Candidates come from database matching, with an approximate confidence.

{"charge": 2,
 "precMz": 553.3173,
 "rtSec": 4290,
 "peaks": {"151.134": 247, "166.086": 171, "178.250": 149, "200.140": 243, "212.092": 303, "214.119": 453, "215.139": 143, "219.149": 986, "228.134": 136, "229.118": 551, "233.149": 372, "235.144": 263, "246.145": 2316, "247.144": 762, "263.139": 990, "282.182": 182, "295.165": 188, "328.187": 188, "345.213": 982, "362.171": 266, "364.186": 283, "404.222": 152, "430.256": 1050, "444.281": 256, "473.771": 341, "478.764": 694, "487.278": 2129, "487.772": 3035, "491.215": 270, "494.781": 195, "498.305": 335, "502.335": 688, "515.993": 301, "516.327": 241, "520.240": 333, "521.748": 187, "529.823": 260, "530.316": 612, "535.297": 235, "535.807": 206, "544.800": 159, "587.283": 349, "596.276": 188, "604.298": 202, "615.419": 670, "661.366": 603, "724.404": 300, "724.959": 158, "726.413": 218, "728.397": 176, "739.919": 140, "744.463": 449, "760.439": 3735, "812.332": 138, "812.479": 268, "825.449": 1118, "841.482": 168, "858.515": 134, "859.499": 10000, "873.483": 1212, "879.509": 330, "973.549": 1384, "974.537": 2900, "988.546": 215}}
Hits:
1. FVDELRITL: confident
Modifications: none | Chemical formula: C51H84N12O15 | Monoisotopic mass: 1104.6179 Da | Precursor error: +1.9 ppm | Matched intensity: 28% | Observed mass: 1104.620 Da | Order not shown by the fragments: F1-V2, R6-I7
Fragment assignments: 215.139 is y2-H2O | 219.149 is a2 | 233.149 is y2 | 247.144 is b2 | 362.171 is b3 | 478.764 is b8-H2O(2+) | 487.772 is b8(2+) | 491.215 is b4 | 502.335 is y4 | 544.800 is p-NH3(2+) | 604.298 is b5 | 615.419 is y5 | 744.463 is y6 | 841.482 is y7-H2O | 873.483 is b7 | 974.537 is b8
Looks chimeric with: RLLDYVVNI, charge 2, m/z 552.82; its peaks: 246.145 is y2 | 345.213 is y3 | 444.281 is y4 | 498.305 is b4 | 661.366 is b5 | 760.439 is b6 | 859.499 is b7 | 973.549 is b8

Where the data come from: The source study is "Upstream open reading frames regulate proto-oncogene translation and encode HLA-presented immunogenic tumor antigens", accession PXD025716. Derived from Homo sapiens. Experimental condition: material: CD34-enriched hematopoietic progenitor cells from mobilized blood; clinical group: benign (no hematological malignancy); extract: HLA class I peptides (W6/32 immunoaffinity); method: nano-LC-MS/MS, Orbitrap Fusion Lumos, CID, positive. Measurement was carried out with no protease digestion. Fragmentation type: CID.